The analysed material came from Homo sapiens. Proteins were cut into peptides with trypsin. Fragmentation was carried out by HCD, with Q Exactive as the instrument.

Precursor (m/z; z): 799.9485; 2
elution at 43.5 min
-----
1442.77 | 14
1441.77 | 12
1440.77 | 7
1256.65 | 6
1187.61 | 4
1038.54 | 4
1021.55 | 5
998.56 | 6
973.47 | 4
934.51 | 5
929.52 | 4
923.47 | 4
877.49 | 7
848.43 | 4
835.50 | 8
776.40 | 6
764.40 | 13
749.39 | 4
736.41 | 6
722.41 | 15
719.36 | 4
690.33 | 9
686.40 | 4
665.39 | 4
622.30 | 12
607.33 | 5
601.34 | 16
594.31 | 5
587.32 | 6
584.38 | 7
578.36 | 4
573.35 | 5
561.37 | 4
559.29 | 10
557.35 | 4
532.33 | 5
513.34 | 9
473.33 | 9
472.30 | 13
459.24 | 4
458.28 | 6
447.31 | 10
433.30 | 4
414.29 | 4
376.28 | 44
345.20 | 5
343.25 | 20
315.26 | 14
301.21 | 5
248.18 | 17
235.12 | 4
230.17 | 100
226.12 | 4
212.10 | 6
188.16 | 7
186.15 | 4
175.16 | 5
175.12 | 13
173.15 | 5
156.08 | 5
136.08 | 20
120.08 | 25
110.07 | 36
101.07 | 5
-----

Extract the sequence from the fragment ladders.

The neutral mass calculated from the precursor m/z 799.9485 and charge 2+ is 1597.882 Da.

y-ion series, C-terminus onward, starting at 19.018 (water plus a proton):
y1 376.28: +357.26 = K(+229.16)
y2 447.31: +71.03 = A
y3 578.36: +131.05 = M
y4 665.39: +87.03 = S
y5 722.41: +57.02 = G
y6 835.50: +113.09 = L/I
y7 998.56: +163.06 = Y
y9 1256.65: +258.09 = possibly E + E
Step from the final y ion to the whole peptide (MH+): 342.24 = L/I with the terminal +229.16

The b ladder begins at 1.007 (a proton) and is read from the N-terminus:
b1 343.25: +342.24 = L/I with the terminal +229.16
b2 472.30: +129.05 = E
b3 601.34: +129.04 = E
b4 764.40: +163.06 = Y
b5 877.49: +113.09 = L/I
b6 934.51: +57.02 = G
b7 1021.55: +87.04 = S
End of the b ladder to MH+ - H2O: 559.33 = residues left unassigned

The peptide assignment is [TMT6plex]-LEEYLGSMAK[TMT6plex], for which the calculated mass is 1597.879 Da. The steps do not tell L from I, so the letters chosen there are not shown by the ladders.

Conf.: secure, 99%
Fragment ions:
imm Y 136.08
whole tag 230.17
a1 315.26
b1 343.25
y1 376.28
y2 447.31
b2 472.30
a3 573.35
y3 578.36
b3 601.34
y4 665.39
y5 722.41
a4 736.41
b4 764.40
y6 835.50
b5 877.49
b6 934.51
y7 998.56
b7 1021.55
y9 1256.65